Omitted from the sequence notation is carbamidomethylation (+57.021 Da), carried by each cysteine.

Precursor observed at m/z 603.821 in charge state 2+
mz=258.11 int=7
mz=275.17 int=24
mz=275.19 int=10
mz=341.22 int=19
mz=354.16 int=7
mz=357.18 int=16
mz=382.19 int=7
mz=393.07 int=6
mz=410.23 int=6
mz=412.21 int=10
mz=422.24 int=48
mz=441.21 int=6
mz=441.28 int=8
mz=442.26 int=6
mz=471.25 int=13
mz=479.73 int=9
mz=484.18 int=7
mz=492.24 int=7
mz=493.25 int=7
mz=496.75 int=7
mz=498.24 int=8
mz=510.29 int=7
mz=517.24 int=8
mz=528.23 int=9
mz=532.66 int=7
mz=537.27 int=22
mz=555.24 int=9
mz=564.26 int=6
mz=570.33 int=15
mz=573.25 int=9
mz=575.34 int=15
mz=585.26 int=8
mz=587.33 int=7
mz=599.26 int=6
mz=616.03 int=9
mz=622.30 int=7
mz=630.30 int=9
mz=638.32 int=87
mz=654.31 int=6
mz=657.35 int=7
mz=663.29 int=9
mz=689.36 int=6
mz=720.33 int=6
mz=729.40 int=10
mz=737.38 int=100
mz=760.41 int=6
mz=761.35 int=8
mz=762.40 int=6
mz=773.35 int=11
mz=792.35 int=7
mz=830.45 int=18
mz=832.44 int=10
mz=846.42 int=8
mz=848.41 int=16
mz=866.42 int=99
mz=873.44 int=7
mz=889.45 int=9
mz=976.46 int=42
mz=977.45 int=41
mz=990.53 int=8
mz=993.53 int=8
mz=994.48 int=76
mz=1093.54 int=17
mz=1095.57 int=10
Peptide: not identified
Precursor neutral mass: 1205.627 Da

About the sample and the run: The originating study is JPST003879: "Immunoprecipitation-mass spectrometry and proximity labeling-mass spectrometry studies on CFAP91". The biological material was derived from Mus musculus. Sample conditions: method: nanoLC-MS/MS, timsTOF Pro. For digestion, trypsin was used.